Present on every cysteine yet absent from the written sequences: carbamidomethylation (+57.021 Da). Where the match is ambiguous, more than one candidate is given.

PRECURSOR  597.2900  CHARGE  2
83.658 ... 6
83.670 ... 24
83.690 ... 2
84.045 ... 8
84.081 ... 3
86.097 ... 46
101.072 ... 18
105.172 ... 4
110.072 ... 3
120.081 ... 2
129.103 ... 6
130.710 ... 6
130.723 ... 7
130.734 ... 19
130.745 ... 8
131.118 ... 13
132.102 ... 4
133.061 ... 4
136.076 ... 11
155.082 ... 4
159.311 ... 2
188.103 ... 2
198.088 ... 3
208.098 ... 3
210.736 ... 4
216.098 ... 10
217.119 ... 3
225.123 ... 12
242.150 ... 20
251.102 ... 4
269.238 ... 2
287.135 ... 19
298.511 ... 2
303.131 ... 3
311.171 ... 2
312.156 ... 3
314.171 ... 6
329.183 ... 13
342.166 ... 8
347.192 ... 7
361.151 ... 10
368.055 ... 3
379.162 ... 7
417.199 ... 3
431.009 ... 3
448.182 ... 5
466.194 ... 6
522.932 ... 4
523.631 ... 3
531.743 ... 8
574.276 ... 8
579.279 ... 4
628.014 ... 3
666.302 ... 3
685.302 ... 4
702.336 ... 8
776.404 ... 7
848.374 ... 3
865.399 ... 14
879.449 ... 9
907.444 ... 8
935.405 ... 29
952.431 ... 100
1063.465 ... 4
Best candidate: IQSYQRMPGN
How sure: 0.99
Close rivals: none
Modifications: none
Chemical formula: C50H80N16O16S
Share of listed intensity explained: 68%
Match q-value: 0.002
Species: Homo sapiens
Observed mass: 1192.565 Da
Peak labels: 952.43 y8, 86.10 Imm-L/I, 935.41 y8-NH3, 242.15 b2, 287.14 y3, 101.07 Imm-Q, 865.40 y7, 329.18 b3, 225.12 b2-NH3, 136.08 Imm-Y, 216.10 internal QS, 361.15 internal QSY-H2O, 879.45 a7, 574.28 y5, 907.44 b7, 531.74 y9-H2O++, 702.34 y6, 84.05 Imm-Q-NH3, 379.16 internal QSY, 776.40 b6, 133.06 y1, 1063.47 y9-NH3, 155.08 internal PG, 251.10 internal SY, 848.37 y7-NH3, 198.09 internal QS-H2O, 312.16 b3-NH3, 311.17 b3-H2O, 188.10 internal QS-CO

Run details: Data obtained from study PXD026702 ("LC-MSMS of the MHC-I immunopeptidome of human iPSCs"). The sample under study is from Homo sapiens. Digestion enzyme: none used. What were the spectra measured on? Q Exactive HF.